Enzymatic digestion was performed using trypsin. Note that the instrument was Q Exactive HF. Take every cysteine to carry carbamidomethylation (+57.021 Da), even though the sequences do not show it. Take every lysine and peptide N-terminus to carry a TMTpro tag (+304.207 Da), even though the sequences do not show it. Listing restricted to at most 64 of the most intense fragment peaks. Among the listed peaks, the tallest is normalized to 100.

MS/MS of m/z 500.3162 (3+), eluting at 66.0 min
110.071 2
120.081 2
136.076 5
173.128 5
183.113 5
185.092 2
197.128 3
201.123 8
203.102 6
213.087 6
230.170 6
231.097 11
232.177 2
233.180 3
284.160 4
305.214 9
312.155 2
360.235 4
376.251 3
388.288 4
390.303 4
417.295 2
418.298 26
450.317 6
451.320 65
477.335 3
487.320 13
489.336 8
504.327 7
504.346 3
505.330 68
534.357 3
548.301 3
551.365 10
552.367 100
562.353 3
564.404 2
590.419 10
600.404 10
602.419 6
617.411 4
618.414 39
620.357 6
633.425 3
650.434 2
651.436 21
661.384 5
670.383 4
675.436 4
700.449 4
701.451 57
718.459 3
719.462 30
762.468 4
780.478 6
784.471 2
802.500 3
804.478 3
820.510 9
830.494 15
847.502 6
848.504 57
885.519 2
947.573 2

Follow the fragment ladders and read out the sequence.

Precursor at m/z 500.3162 and 3+, hence neutral mass 1497.927 Da.

y series, reading in from the C-terminus, initial value water plus a proton (19.018):
y1 451.320: +432.302 = K(+304.21)
y2 552.367: +101.047 = T
y3 651.436: +99.069 = V
y4 780.478: +129.042 = E
End of the y ladder to MH+: 718.46 = an unassigned stretch

We read the b series from the N-terminus, starting from a proton (1.007):
b1 418.298: +417.291 = L/I with the terminal +304.21
b2 505.330: +87.032 = S
b3 618.414: +113.084 = L/I
b4 719.462: +101.048 = T
b5 848.504: +129.042 = E
b6 947.573: +99.069 = V
Taking water and the last b ion from MH+ leaves 533.35 = a gap (could be K(+304.21) + T, in either order)

The peptide in the match is LSITEVTK, at 1497.926 Da by calculation. Note that the steps do not separate L from I.

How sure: 0.99
Interpreted peaks: 173.128: SI-CO internal, 183.113: SI-H2O internal, 201.123: SI internal, 203.102: TE-CO internal, 213.087: TE-H2O internal, 231.097: TE internal, 305.214: cleaved tag, 390.303: a1, 418.298: b1, 451.320: y1, 477.335: a2, 487.320: b2-H2O, 505.330: b2, 534.357: y2-H2O, 552.367: y2, 590.419: a3, 600.404: b3-H2O, 618.414: b3, 633.425: y3-H2O, 651.436: y3, 701.451: b4-H2O, 719.462: b4, 762.468: y4-H2O, 780.478: y4, 820.510: a5, 830.494: b5-H2O, 848.504: b5, 947.573: b6